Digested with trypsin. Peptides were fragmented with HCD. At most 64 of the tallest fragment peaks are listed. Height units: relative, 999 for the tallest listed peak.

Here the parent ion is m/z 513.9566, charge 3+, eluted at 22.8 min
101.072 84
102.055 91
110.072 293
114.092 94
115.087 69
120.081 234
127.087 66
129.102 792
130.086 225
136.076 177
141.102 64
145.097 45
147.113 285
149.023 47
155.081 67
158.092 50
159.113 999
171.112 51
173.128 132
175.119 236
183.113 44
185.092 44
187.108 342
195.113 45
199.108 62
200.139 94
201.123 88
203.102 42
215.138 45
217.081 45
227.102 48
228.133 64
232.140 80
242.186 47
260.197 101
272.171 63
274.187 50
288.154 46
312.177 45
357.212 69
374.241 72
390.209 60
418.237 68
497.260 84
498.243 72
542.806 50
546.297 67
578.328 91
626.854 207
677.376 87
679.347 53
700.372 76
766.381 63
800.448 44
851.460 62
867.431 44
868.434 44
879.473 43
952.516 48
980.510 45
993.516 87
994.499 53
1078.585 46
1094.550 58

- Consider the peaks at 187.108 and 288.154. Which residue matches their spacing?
  That is a gap of 101.046, so it matches threonine (T) (residue mass 101.048).

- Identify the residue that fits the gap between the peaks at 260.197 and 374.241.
  The spacing comes out at 114.044. That corresponds to asparagine (N), residue mass 114.043.

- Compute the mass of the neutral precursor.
  1538.848 Da. Working: subtract the proton mass 1.00728 from the m/z, then multiply by 3.

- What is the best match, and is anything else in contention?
  SVTPARQPESINLK, 99%

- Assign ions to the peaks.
  101.072 [Imm-Q], 102.055 [Imm-E], 129.102 [y1-H2O], 130.086 [y1-NH3], 147.113 [y1], 159.113 [a2], 187.108 [b2], 242.186 [y2-H2O], 260.197 [y2], 288.154 [b3], 357.212 [y3-NH3], 374.241 [y3], 418.237 [y11+++], 542.806 [y9++], 578.328 [y10++], 626.854 [y11++], 677.376 [y12++], 679.347 [internal PARQPE], 800.448 [y7]